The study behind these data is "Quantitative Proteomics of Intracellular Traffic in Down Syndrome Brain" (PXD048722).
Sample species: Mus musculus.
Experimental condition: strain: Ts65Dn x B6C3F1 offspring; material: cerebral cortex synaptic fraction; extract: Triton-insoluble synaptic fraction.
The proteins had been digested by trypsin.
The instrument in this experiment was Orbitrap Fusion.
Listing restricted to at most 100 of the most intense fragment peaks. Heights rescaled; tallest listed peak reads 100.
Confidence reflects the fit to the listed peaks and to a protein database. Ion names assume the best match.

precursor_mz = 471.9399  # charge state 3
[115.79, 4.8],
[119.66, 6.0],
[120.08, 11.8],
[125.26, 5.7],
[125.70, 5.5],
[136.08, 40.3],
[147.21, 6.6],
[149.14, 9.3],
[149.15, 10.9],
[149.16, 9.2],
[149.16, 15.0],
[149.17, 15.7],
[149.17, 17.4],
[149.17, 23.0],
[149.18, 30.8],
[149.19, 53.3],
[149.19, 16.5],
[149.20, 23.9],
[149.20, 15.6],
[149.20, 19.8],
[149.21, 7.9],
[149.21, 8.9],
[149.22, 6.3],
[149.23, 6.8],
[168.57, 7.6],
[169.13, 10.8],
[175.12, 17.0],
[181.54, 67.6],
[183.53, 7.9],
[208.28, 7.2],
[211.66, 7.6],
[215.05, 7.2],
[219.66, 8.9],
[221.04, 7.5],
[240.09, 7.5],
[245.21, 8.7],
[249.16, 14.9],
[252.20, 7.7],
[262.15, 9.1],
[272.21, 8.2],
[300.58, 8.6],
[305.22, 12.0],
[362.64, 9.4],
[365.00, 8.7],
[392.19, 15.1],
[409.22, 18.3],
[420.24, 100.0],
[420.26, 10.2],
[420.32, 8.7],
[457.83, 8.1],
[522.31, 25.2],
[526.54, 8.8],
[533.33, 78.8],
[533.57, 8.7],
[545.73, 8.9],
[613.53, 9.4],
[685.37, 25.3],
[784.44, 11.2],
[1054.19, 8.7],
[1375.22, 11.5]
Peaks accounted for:
m/z 175.12: y1
m/z 262.15: y2
m/z 409.22: y3
m/z 522.31: y4
m/z 685.37: y5
m/z 784.44: y6
m/z 420.24: b1
m/z 533.33: b2
m/z 392.19: y3-NH3
m/z 120.08: imm F
m/z 136.08: imm Y
m/z 305.22: cleaved tag
Top candidate: (tmtpro)-DIPVYLFSR
Match confidence: 99%
Modified residues: a TMTpro tag on the N-terminus
Monoisotopic mass: 1412.7988 Da
Error: -0.7 ppm
Share of listed intensity explained: 37%
Backbone bonds with an ion: 8 of 8
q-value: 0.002
Species: Mus musculus
Neutral mass: 1412.798 Da
Residues the ladder does not order: none